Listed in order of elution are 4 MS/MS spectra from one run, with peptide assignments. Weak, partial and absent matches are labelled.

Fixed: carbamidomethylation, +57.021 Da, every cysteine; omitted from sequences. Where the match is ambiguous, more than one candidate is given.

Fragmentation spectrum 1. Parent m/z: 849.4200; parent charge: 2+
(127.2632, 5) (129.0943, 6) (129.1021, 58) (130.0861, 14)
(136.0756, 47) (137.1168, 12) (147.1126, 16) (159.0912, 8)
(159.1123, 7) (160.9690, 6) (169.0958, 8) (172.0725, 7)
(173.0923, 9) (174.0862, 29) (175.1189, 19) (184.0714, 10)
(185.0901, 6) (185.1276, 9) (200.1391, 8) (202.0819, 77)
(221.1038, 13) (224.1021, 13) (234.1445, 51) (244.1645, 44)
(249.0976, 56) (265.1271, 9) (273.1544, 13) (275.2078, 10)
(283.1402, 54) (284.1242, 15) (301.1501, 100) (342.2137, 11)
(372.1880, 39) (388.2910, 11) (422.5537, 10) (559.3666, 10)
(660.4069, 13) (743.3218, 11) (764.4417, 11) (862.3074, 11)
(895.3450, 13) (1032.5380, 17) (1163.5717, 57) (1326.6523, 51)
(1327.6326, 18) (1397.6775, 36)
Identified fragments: 147.1126 -> y1 +K; 275.2078 -> y2 +K; 388.2910 -> y3 +L; 660.4069 -> y6 +TGN; 1032.5380 -> y9 +DQQ[+0.9840]; 1163.5717 -> y10 +M; 1326.6523 -> y11 +Y; 1397.6775 -> y12 +A; 202.0819 -> b2 +NS; 301.1501 -> b3 +V; 372.1880 -> b4 +A; 129.1021 -> y1-H2O; 130.0861 -> y1-NH3; 184.0714 -> b2-H2O; 283.1402 -> b3-H2O; 284.1242 -> b3-NH3; 174.0862 -> a2; 273.1544 -> a3; 172.0725 -> internal GN; 136.0756 -> immonium Y
Likeliest peptide: NSVAYMDQQ[+0.9840]TGNLKK, 50% or NSVAYMDQ[+0.9840]QTGNLKK, 40%

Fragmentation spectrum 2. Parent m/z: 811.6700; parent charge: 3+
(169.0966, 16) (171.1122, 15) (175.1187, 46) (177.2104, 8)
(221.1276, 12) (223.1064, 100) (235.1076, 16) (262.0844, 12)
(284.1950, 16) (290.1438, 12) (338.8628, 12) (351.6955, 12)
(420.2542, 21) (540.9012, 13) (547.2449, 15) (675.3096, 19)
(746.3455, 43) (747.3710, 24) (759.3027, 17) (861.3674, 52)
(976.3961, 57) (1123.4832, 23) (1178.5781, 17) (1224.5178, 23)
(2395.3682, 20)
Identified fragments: 175.1187 -> y1 +R; 290.1438 -> y2 +D; 547.2449 -> y4 +QE; 675.3096 -> y5 +Q; 746.3455 -> y6 +A; 861.3674 -> y7 +D; 976.3961 -> y8 +D; 1123.4832 -> y9 +F; 1224.5178 -> y10 +T; 759.3027 -> b6; 223.1064 -> a2; 235.1076 -> internal SF
Likeliest peptide: SYNQEHSQSFTFDDAQQEDR with an M+1 precursor, 80% or SYNQEHSQ[+0.9840]SFTFDDAQQEDR, 5%

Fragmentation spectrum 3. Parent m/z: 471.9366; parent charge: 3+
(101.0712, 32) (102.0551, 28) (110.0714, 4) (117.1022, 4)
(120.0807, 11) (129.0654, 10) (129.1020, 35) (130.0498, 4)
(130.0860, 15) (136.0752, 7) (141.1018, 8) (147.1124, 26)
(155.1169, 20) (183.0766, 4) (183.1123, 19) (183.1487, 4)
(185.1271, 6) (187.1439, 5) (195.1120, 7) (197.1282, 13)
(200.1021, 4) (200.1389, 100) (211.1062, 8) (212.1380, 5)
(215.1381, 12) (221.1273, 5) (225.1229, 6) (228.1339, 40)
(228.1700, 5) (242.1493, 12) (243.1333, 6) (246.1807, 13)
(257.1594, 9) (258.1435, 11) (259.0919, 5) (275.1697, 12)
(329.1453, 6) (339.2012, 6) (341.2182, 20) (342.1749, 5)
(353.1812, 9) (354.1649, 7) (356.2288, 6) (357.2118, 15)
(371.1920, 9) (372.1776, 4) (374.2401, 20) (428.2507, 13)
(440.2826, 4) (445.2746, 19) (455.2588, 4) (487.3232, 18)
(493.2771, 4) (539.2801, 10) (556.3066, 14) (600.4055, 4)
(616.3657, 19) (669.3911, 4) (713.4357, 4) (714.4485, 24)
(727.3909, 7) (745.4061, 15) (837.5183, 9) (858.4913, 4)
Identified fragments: 147.1124 -> y1 +K; 246.1807 -> y2 +V; 374.2401 -> y3 +Q; 487.3232 -> y4 +L; 616.3657 -> y5 +E; 745.4061 -> y6 +Q[+0.9840]; 858.4913 -> y7 +L; 228.1700 -> b2 +KV; 357.2118 -> b3 +E; 428.2507 -> b4 +A; 556.3066 -> b5 +Q; 669.3911 -> b6 +L; 129.1020 -> y1-H2O; 130.0860 -> y1-NH3; 356.2288 -> y3-H2O; 727.3909 -> y6-H2O; 339.2012 -> b3-H2O; 539.2801 -> b5-NH3; 329.1453 -> internal EAQ; 341.2182 -> internal LQV; 354.1649 -> internal LQ[+0.9840]E-H2O; 371.1920 -> internal QLQ[+0.9840]; 372.1776 -> internal LQ[+0.9840]E; 101.0712 -> immonium Q; 102.0551 -> immonium E
Likeliest peptide: KVEAQLQ[+0.9840]ELQVK, 99%
PTMs: deamidation on Q7; Calculated mass: 1412.7875 Da; Error: +0.3 ppm; Explained intensity: 44%

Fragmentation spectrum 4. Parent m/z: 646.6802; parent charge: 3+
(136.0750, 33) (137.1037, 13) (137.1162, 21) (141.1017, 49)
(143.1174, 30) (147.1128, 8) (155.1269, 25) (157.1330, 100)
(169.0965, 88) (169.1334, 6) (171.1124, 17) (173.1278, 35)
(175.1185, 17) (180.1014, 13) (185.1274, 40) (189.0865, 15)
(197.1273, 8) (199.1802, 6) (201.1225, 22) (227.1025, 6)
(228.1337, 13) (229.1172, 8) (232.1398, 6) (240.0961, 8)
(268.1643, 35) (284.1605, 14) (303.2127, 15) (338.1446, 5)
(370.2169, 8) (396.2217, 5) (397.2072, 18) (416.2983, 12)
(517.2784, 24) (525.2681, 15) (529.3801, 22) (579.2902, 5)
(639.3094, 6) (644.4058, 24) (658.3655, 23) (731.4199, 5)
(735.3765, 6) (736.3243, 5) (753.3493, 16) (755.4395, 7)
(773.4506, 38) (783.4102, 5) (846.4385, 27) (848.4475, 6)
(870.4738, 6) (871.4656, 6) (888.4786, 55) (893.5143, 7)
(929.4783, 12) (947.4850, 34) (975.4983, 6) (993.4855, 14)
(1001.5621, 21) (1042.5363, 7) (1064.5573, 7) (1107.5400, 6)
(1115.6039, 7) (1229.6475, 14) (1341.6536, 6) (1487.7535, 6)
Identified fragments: 147.1128 -> y1 +K; 303.2127 -> y2 +R; 416.2983 -> y3 +I; 529.3801 -> y4 +L; 644.4058 -> y5 +D; 773.4506 -> y6 +E; 888.4786 -> y7 +D; 1001.5621 -> y8 +L; 1115.6039 -> y9 +N; 1229.6475 -> y10 +N; 185.1274 -> b2 +AL; 755.4395 -> y6-H2O; 870.4738 -> y7-H2O; 1341.6536 -> y11-NH3; 157.1330 -> a2; 268.1643 -> internal PAV; 396.2217 -> internal PAVQ; 525.2681 -> internal PAVQQ[+0.9840]; 639.3094 -> internal PAVQQ[+0.9840]N
Likeliest peptide: ALPAVQQ[+0.9840]NNLDEDLIRK, 65% or ALPAVQ[+0.9840]QNNLDEDLIRK, 30%

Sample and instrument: The material is from Homo sapiens. Experimental condition: material: ectopic endometriotic stromal cells; method: SILAC spike-in standard, Q Exactive LC-MS/MS. Proteolysis was carried out with trypsin. How were the ions fragmented? By HCD.